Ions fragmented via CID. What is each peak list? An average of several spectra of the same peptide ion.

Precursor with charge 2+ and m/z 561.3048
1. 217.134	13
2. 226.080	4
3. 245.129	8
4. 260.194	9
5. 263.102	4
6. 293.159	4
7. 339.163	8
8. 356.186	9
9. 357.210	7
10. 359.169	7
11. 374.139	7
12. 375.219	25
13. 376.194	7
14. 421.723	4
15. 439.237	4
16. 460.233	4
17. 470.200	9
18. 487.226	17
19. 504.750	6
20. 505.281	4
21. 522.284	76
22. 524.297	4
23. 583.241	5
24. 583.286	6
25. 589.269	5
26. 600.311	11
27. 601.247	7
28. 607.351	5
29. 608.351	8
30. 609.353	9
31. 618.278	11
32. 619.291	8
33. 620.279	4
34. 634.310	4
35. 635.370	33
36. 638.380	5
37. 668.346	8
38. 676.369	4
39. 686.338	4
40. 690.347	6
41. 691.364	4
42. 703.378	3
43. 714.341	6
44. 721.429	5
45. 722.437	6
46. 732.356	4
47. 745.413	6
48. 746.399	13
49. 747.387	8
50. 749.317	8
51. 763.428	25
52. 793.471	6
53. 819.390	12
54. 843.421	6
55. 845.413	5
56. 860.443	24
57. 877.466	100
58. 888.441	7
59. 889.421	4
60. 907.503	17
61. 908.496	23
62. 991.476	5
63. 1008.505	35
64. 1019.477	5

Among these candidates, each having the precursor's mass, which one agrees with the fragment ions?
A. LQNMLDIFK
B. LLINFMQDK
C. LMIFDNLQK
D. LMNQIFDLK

D, namely LMNQIFDLK.

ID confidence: confident
Peak assignments: 217.134 (a2), 245.129 (b2), 260.194 (y2), 263.102 (int(FD)), 356.186 (int(NQI)), 357.210 (y3-18), 359.169 (b3), 374.139 (int(MNQ)), 375.219 (y3), 439.237 (y7^2), 470.200 (b4-17), 487.226 (b4), 504.750 (y8^2), 522.284 (y4), 583.286 (b5-17), 600.311 (b5), 635.370 (y5), 745.413 (y6-18), 746.399 (y6-17), 747.387 (b6), 763.428 (y6), 860.443 (y7-17), 877.466 (y7), 991.476 (y8-17), 1008.505 (y8)